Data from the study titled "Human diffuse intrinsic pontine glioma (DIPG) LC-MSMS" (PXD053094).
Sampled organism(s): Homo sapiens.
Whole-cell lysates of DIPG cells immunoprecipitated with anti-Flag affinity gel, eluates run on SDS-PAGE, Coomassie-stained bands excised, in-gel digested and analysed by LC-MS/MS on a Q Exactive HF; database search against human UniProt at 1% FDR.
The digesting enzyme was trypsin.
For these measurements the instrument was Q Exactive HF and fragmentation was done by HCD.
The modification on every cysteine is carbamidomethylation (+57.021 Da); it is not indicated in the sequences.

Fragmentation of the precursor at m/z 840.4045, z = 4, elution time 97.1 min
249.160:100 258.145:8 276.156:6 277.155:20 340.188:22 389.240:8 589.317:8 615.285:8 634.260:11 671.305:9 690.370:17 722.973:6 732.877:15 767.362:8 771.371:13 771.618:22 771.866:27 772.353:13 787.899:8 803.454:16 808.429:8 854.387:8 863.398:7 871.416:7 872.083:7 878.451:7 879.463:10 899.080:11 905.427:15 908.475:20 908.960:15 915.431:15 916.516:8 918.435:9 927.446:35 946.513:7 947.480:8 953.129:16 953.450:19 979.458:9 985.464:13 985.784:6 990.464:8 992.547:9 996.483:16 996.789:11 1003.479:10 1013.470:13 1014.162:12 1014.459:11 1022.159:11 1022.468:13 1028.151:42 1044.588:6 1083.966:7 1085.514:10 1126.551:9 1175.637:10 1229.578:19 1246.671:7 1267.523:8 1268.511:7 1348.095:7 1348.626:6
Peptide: YLPELMAEKDSLDPSFTHAMQLLTAEIEK with a calcium ion in place of two protons (+37.947 Da); the site is not settled [possible]
Measured neutral mass: 3357.589 Da
Labelled peaks:
249.160 100 a2
258.145 8 y2-18
276.156 6 y2
277.155 20 b2
340.188 22 internal LPE
389.240 8 y3
589.317 8 y5
615.285 8 n/a
634.260 11 n/a
671.305 9 internal PELMAE
690.370 17 y6
722.973 6 n/a
732.877 15 n/a
767.362 8 n/a
771.371 13 y27^4
771.618 22 y27^4 isotope
771.866 27 y27^4 2nd isotope
772.353 13 b20^3
787.899 8 n/a
803.454 16 y7
808.429 8 n/a
854.387 8 n/a
863.398 7 n/a
871.416 7 y23^3
872.083 7 n/a
878.451 7 n/a
879.463 10 n/a
899.080 11 n/a
905.427 15 n/a
908.475 20 y16^2
908.960 15 n/a
915.431 15 n/a
916.516 8 n/a
918.435 9 n/a
927.446 35 n/a
946.513 7 n/a
947.480 8 n/a
953.129 16 n/a
953.450 19 n/a
979.458 9 n/a
985.464 13 n/a
985.784 6 n/a
990.464 8 n/a
992.547 9 n/a
996.483 16 n/a
996.789 11 n/a
1003.479 10 n/a
1013.470 13 n/a
1014.162 12 n/a
1014.459 11 n/a
1022.159 11 n/a
1022.468 13 n/a
1028.151 42 y27^3
1044.588 6 y9
1083.966 7 b19-17^2
1085.514 10 n/a
1126.551 9 n/a
1175.637 10 y10
1229.578 19 n/a
1246.671 7 y11
1267.523 8 n/a
1268.511 7 n/a
1348.095 7 n/a
1348.626 6 n/a